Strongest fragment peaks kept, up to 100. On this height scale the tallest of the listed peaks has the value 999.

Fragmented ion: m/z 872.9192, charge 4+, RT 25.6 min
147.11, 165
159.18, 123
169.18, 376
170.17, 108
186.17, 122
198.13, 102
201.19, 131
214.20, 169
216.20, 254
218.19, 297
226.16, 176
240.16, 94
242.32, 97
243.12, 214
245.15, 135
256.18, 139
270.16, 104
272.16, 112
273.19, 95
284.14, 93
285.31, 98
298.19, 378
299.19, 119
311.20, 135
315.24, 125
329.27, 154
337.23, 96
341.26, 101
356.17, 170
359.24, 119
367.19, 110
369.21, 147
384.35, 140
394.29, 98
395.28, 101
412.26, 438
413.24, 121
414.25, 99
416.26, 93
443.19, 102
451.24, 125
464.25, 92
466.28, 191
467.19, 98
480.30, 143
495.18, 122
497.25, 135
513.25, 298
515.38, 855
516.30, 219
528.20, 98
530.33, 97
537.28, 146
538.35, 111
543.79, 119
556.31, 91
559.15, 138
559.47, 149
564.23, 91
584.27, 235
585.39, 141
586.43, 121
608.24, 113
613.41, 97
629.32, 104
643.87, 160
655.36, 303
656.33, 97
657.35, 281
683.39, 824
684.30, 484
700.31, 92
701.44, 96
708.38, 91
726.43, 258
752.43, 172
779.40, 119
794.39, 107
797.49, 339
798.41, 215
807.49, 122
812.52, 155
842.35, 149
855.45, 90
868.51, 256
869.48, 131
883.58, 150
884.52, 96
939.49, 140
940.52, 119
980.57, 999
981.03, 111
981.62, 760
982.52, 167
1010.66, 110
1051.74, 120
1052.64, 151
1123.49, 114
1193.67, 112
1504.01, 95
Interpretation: SASKPDAPM[Oxidation]NAEAAAAPASQEAAAAAAAPAEPAPAEAK (highly likely)
Calculated mass: 3487.6525 Da | Mass error: -1.4 ppm | Cleavages seen: 13 of 37 | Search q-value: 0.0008 | Organism: Apis mellifera | Order taken from the database: S1-A2, S3-A7, P8-M9, N10-A11, E12-A13, A14-A25, P32-A33, P34-E36
Peaks accounted for: y1 (147.11); y2 (218.19); y5 (515.38); y7 (683.39); y8 (812.52); y9 (883.58); y10 (980.57); y13 (1193.67); b2 (159.18); b7 (657.35); b9++ (451.24); b11++ (543.79); b13++ (643.87); y2-NH3 (201.19); y8-H2O (794.39); a7 (629.32); a8 (726.43); b7++ or y3-H2O (329.27); y5 M+1 (516.30); y7 M+1 (684.30); y9 M+1 (884.52)

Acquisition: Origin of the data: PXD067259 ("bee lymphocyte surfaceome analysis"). The origin of the sample is Apis mellifera. The sample: material: hemocytes; extract: cell-surface tryptic shaving peptides. Peptides were generated by digestion with trypsin. For these measurements the instrument was Orbitrap Exploris 240 and fragmentation was done by HCD. MS2 resolution: low (0.5 m/z tolerance).